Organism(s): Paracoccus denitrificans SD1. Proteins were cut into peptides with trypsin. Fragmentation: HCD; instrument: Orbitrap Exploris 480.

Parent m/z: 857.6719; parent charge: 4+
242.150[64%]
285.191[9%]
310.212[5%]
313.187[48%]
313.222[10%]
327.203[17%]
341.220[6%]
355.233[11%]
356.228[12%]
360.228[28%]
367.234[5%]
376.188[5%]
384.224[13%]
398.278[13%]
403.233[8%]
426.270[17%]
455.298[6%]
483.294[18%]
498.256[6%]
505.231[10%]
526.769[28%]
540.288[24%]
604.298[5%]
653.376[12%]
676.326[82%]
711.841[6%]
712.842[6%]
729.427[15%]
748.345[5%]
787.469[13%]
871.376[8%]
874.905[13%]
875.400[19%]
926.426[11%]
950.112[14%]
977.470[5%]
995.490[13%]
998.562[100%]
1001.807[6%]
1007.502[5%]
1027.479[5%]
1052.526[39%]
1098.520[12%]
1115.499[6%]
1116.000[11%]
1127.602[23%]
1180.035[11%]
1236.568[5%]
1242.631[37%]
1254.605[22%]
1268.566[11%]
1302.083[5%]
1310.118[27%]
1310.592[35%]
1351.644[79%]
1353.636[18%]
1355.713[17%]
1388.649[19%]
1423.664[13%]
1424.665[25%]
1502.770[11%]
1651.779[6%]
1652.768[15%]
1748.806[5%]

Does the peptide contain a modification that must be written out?
Nope.

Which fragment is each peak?
y3	403.233
y4	540.288
y5	653.376
y8	995.490
y8^2	498.256
y9	1052.526
y9^2	526.769
y11	1254.605
y12	1351.644
y12^2	676.326
y13^2	711.841
y15	1651.779
y16	1748.806
y16^2	874.905
y20^2	1115.499
y21^2	1180.035
y22^2	1236.568
y23^2	1310.118
y26^2	1423.664
b3	242.150
b4	313.187
b5	426.270
b6	483.294
a4	285.191
a5	398.278
a6	455.298
int VAGV	327.203
int VALG	341.220
int AVAL	355.233
y16^2 isotope	875.400
y20^2 isotope	1116.000

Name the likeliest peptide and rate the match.
* AAVALGVAGVFIETHQDPDNAPSDGPNMIHLDR | 0.99
Likely co-fragmented peptide: VLFLDEPTAGVDVALR, charge 2, m/z 857.97; its peaks: b3 360.228, y7 729.427, y10 998.562, y11 1127.602, y12 1242.631, y13 1355.713